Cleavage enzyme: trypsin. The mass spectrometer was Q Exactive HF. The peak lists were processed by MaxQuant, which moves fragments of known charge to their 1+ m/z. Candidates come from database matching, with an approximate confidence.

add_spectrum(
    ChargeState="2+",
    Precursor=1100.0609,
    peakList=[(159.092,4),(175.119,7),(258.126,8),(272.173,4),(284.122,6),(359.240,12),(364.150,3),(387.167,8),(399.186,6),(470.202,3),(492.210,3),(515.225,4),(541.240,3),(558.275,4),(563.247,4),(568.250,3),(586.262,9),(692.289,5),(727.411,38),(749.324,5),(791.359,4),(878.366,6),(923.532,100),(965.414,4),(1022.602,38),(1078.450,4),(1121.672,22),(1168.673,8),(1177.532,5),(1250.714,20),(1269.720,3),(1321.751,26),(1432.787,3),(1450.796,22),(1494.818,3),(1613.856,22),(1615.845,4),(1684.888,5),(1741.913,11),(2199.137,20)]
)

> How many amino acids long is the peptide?
21 residues.

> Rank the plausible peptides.
AWEAGAYEAEVVPVPGVDLAR
ID confidence: 0.99

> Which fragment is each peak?
y(9) (923.53), y(7) (727.41), y(10) (1022.60), y(13) (1321.75), y(15) (1613.86), y(11) (1121.67), y(14) (1450.80), y(12) (1250.71), y(3) (359.24), y(17) (1741.91), b(6) (586.26), b(2) (258.13), b(3) (387.17), y(1) (175.12), b(8) (878.37), b(7) (749.32), y(16) (1684.89), b(10) (1078.45), immonium W (159.09), b(5) (515.23), y(14)-H2O (1432.79), b(6)-H2O (568.25), int(AYE) (364.15)

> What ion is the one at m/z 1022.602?
m/z 1022.602 is y(10): the last 10 residues (VPVPGVDLAR), charge 1+.